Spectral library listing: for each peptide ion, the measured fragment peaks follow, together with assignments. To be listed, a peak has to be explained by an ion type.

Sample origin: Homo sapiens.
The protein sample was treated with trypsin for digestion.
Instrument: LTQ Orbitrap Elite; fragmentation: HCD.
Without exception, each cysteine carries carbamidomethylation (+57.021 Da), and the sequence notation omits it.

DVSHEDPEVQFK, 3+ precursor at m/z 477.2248
moz: 991.4687 I: 6 label: y8
moz: 974.4631 I: 3 label: y8-NH3
moz: 973.4552 I: 3 label: y8-H2O
moz: 909.3516 I: 5 label: b8
moz: 862.4267 I: 5 label: y7
moz: 780.3174 I: 3 label: b7
moz: 747.4047 I: 19 label: y6
moz: 729.3927 I: 3 label: y6-H2O
moz: 683.2594 I: 34 label: b6
moz: 665.2495 I: 7 label: b6-H2O
moz: 650.3506 I: 9 label: y5
moz: 633.3367 I: 5 label: y5-NH3
moz: 632.3417 I: 9 label: y5-H2O
moz: 608.2888 I: 4 label: y10^2+
moz: 599.2750 I: 4 label: y10-H2O^2+
moz: 568.2355 I: 7 label: b5
moz: 564.7661 I: 7 label: y9^2+
moz: 521.3095 I: 24 label: y4
moz: 469.1673 I: 34 label: int(SHED)
moz: 454.2249 I: 4 label: int(PEVQ)
moz: 439.1926 I: 3 label: b4
moz: 422.2369 I: 9 label: y3
moz: 411.1959 I: 3 label: a4
moz: 405.2127 I: 13 label: y3-NH3
moz: 404.2300 I: 10 label: y3-H2O
moz: 382.1337 I: 7 label: int(HED)
moz: 374.2044 I: 7 label: y6^2+
moz: 365.1985 I: 3 label: y6-H2O^2+
moz: 354.1378 I: 11 label: int(SHE)
moz: 342.1324 I: 3 label: b6^2+
moz: 326.1727 I: 3 label: int(PEV)
moz: 294.1806 I: 27 label: y2
moz: 267.1069 I: 3 label: int(HE)
moz: 228.1347 I: 9 label: int(VQ)
moz: 227.1023 I: 6 label: int(PE)
moz: 225.0981 I: 36 label: int(SH)
moz: 215.1021 I: 9 label: b2
moz: 199.1080 I: 4 label: int(PE-CO)
moz: 197.1029 I: 7 label: int(SH-CO)
moz: 187.1075 I: 100 label: a2
moz: 147.1131 I: 13 label: y1
moz: 130.0861 I: 8 label: y1-NH3
moz: 129.1025 I: 13 label: y1-H2O
moz: 120.0808 I: 9 label: immonium F
Reliability: near certain, 99%